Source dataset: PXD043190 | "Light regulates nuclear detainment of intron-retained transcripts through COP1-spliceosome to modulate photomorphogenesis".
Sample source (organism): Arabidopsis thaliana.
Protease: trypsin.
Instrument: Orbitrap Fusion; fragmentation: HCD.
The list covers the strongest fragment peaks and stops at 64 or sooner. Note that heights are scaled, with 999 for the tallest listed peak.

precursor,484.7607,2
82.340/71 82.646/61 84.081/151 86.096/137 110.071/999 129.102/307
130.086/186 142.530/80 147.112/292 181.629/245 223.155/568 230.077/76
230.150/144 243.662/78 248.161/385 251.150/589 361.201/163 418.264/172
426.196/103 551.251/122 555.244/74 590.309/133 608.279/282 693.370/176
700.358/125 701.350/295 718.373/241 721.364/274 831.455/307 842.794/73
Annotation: 147.112 [y1 +K], 248.161 [y2 +T], 418.264 [y4 +GI], 590.309 [y6 +GD], 718.373 [y7 +Q], 831.455 [y8 +L], 251.150 [b2 +HL], 551.251 [b5 +QGD], 608.279 [b6 +G], 721.364 [b7 +I], 129.102 [y1-H2O], 130.086 [y1-NH3], 230.150 [y2-H2O], 700.358 [y7-H2O], 701.350 [y7-NH3], 361.201 [b3-H2O], 223.155 [a2], 693.370 [a7], 230.077 [internal GDG], 84.081 [Imm-K-NH3], 86.096 [Imm-L/I], 110.071 [Imm-H]
Ranked matches:
#1 HLQGDGITK	0.99
Modified residues: none | Error: -1.9 ppm | Matched intensity: 89% | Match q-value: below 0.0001 | Observed mass: 967.507 Da